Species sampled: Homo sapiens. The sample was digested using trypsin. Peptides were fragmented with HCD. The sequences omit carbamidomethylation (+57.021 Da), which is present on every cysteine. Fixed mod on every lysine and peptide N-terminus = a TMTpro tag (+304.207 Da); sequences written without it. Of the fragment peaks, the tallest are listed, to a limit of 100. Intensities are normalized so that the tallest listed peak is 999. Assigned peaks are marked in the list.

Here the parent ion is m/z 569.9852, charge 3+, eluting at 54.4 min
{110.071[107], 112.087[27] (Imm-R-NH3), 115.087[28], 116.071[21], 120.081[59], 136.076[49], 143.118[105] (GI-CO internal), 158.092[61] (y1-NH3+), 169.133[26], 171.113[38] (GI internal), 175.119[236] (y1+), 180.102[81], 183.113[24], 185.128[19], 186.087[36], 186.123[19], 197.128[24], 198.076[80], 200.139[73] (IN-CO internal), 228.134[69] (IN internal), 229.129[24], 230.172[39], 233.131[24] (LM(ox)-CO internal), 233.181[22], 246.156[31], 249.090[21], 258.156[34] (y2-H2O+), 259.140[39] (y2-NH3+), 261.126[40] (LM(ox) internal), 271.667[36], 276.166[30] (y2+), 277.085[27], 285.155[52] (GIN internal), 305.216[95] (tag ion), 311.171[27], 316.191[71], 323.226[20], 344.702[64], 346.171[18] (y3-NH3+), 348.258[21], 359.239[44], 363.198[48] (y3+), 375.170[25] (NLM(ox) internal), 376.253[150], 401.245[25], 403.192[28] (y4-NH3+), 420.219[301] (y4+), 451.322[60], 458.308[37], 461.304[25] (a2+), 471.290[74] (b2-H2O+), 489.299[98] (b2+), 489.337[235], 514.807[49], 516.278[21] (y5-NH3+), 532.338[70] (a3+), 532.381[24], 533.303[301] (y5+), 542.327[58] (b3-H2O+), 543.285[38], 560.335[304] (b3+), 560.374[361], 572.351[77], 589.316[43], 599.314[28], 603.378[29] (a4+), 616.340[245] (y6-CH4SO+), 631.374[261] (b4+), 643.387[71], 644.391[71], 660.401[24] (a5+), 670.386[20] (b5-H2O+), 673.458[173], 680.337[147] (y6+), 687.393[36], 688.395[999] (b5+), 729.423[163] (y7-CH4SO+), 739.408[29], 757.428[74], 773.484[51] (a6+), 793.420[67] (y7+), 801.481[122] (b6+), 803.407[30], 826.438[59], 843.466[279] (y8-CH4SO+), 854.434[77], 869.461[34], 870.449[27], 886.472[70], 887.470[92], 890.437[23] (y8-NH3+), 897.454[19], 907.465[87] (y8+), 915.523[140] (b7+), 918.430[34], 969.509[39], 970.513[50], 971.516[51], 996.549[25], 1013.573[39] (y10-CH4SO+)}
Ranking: {"PSAAGINLM(ox)IGSTR": "99%"}
Bonds covered: 12 of 13
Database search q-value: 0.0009
Observed mass: 1706.934 Da